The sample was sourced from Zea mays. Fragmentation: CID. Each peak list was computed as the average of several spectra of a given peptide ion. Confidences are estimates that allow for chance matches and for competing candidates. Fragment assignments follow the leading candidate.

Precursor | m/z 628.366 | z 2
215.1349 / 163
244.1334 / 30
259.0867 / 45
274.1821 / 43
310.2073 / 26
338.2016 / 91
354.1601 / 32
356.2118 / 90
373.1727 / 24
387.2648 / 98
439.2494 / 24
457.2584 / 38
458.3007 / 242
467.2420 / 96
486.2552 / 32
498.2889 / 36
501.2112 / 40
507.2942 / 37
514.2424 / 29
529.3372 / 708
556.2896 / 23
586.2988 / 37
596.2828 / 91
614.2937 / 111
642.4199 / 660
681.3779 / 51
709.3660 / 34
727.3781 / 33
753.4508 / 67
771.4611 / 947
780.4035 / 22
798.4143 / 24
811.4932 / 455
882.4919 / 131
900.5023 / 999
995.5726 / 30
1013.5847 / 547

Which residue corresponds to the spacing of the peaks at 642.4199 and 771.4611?
Between the peaks lies a gap of 129.0412, matching glutamate (E), for which the residue mass is 129.0426.

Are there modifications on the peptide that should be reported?
No modification to report.

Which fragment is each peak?
274.1821 = y2 +VR, 387.2648 = y3 +I, 458.3007 = y4 +A, 529.3372 = y5 +A, 642.4199 = y6 +I, 771.4611 = y7 +E, 900.5023 = y8 +E, 1013.5847 = y9 +L, 507.2942 = y9 2+, 356.2118 = b3 +ELL, 614.2937 = b5 +EE, 727.3781 = b6 +I, 798.4143 = b7 +A, 753.4508 = y7-H2O, 882.4919 = y8-H2O, 995.5726 = y9-H2O, 498.2889 = y9-H2O 2+, 338.2016 = b3-H2O, 467.2420 = b4-H2O, 596.2828 = b5-H2O, 709.3660 = b6-H2O, 780.4035 = b7-H2O, 215.1349 = a2, 586.2988 = a5, 259.0867 = EE internal

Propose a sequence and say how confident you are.
ELLEEIAAIVR
How sure: confident, 99%

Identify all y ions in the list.
y2, y3, y4, y5, y6, y7, y8 and y9.

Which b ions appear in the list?
b3, b5, b6 and b7.

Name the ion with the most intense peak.
m/z 900.5023 is due to y8, that is, the last 8 residues (EEIAAIVR), charge 1+.